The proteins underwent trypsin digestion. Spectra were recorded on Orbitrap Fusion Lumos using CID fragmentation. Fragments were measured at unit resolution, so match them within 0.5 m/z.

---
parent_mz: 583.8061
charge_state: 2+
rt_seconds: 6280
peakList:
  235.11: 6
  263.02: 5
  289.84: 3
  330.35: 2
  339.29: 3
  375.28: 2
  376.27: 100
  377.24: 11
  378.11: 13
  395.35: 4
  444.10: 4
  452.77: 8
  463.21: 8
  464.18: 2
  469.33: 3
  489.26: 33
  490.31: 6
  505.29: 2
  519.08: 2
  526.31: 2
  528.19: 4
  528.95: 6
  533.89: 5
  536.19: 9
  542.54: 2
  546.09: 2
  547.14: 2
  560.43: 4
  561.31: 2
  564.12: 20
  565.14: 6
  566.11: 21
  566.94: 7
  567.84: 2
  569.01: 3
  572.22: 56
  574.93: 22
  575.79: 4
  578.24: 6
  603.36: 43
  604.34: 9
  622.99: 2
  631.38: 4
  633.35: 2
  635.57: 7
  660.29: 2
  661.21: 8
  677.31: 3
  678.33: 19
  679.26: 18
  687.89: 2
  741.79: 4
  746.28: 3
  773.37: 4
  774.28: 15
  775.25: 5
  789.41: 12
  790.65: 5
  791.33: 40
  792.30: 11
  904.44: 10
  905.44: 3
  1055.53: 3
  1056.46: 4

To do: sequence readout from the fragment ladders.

Precursor: m/z 583.8061; charge: 2+; neutral mass: 1165.598 Da.

y series, reading in from the C-terminus, initial value water plus a proton (19.018):
y1 376.27: +357.25 = K(+229.16)
y2 489.26: +112.99 = L/I
y3 603.36: +114.10 = N
y4 789.41: +186.05 = W
y5 904.44: +115.03 = D
Whole peptide (MH+) minus the last y ion: 262.16 = a mass that would fit D + F, or D + M(+15.99), or M + M, or V + Y

b series, read from the N-terminus, beginning at a proton (1.007):
b2 263.02: +262.01 = a mass that would fit D + F, or D + M(+15.99), or M + M, or V + Y
b3 378.11: +115.09 = D
b4 564.12: +186.01 = W
b5 678.33: +114.21 = N
b6 791.33: +113.00 = L/I
Whole peptide (MH+, less water) minus the last b ion: 357.26 = K(+229.16)

Reading, N- to C-terminus: [262.01 Da]DWNLK(tmt) (unresolved stretches are given as masses). Leu and Ile weigh the same, so both are written L.

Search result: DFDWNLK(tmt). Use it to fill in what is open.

Gap 262.01 -> DF (262.095)
Total: 1165.597 Da calculated, 1165.598 Da from the precursor.

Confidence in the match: 99%
What each peak is: 376.27 y1; 489.26 y2; 603.36 y3; 789.41 y4; 395.35 y4++; 904.44 y5; 452.77 y5++; 526.31 y6++; 263.02 b2; 378.11 b3; 564.12 b4; 678.33 b5; 791.33 b6; 546.09 b4-H2O; 660.29 b5-H2O; 661.21 b5-NH3; 773.37 b6-H2O; 774.28 b6-NH3; 235.11 a2; 536.19 a4; 574.93 p-H2O++; 377.24 y1 M+1; 490.31 y2 M+1; 565.14 b4 M+1; 604.34 y3 M+1; 775.25 b6-NH3 M+1; 792.30 b6 M+1; 905.44 y5 M+1